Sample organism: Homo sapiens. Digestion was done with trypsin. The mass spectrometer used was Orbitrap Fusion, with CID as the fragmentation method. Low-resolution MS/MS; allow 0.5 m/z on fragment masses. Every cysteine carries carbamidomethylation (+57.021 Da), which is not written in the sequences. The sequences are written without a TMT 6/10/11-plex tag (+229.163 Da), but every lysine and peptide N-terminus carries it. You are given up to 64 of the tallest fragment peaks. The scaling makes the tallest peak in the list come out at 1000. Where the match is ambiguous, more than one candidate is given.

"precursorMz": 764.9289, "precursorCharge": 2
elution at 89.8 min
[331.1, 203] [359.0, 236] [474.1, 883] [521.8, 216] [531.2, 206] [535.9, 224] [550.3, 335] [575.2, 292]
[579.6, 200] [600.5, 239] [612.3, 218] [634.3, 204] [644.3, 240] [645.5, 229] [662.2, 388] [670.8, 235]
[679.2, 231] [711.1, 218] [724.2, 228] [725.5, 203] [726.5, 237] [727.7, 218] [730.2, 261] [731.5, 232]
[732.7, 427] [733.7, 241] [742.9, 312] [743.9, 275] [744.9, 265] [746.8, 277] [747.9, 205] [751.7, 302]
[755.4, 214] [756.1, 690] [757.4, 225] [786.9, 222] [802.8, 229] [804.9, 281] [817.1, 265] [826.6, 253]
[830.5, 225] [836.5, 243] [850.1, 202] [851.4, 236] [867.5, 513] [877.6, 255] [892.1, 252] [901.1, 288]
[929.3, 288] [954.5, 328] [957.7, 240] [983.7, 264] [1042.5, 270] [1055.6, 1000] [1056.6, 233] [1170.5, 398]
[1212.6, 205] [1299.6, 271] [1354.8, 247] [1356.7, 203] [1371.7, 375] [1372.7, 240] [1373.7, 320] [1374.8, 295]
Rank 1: EDTSPAVLGLAAR - 99%
Mass error: -1.8 ppm
Matched intensity: 35%
Backbone bonds with an ion: 7 of 12
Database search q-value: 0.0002
Protein's organism: Homo sapiens
Precursor neutral mass: 1527.843 Da
Peak assignments: 1055.6 [y11], 474.1 [b2], 756.1 [p-H2O²⁺], 867.5 [y9], 1170.5 [y12], 662.2 [b4], 954.5 [y10], 575.2 [b3], 929.3 [b7], 1042.5 [b8], 644.3 [b4-H2O], 359.0 [b1], 1056.6 [y11+i], 1212.6 [b10], 634.3 [a4], 331.1 [a1]